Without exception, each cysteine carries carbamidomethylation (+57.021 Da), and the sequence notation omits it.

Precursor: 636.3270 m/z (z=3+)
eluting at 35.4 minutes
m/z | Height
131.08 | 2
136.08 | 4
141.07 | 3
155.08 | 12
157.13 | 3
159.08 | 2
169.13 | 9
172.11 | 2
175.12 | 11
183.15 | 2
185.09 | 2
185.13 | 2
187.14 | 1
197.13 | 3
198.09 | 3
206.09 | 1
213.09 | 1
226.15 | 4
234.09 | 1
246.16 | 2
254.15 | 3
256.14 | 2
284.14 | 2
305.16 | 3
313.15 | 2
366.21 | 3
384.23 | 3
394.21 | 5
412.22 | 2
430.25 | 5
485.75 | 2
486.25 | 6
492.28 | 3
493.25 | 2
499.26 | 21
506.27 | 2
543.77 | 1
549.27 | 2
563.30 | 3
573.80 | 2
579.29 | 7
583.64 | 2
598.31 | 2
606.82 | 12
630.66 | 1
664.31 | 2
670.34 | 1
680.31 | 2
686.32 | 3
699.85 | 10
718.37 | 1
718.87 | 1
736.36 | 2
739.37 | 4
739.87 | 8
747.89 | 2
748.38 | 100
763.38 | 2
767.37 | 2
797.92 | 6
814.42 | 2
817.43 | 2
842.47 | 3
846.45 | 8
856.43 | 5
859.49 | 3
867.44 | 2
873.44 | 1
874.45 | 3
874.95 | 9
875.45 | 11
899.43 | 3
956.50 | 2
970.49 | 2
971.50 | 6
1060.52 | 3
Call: GTGPVPWSHEPNRGFLR
How sure: 0.99
Mods: none | Calculated mass: 1905.9598 Da | Mass error: -0.3 ppm | Bonds covered: 9 of 16 | From protein: DUF3151 domain-containing protein (FRAAL6659, Q0RBA4) | Taxon: Frankia alni | Observed mass: 1905.959 Da | Stretches of unproven order: G1-T2, H9-E10, P11-L16
Fragment ions: 175.12 (y(1)); 859.49 (y(7)); 430.25 (y(7)²⁺); 563.30 (y(9)²⁺); 606.82 (y(10)²⁺); 699.85 (y(11)²⁺); 748.38 (y(12)²⁺); 797.92 (y(13)²⁺); 846.45 (y(14)²⁺); 874.95 (y(15)²⁺); 583.64 (y(15)³⁺); 159.08 (b(2)); 313.15 (b(4)); 412.22 (b(5)); 842.47 (y(7)-NH3); 971.50 (y(8)-NH3); 486.25 (y(8)-NH3²⁺); 598.31 (y(10)-NH3²⁺); 739.37 (y(12)-H2O²⁺); 739.87 (y(12)-NH3²⁺); 141.07 (b(2)-H2O); 198.09 (b(3)-H2O); 394.21 (b(5)-H2O); 131.08 (a(2)); 384.23 (a(5)); 630.66 (precursor-NH3³⁺); 155.08 (int. GP); 169.13 (int. PV-CO); 197.13 (int. PV); 254.15 (int. GPV); 256.14 (int. PW-CO); 284.14 (int. PW); 875.45 (y(15)²⁺ isotope)

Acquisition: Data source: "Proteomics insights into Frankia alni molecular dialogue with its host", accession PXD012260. The analysed material came from Frankia alni ACN14a. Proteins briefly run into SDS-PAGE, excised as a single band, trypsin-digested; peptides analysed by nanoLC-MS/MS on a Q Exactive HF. Experimental condition: strain: ACN14a. Proteins were proteolysed with trypsin.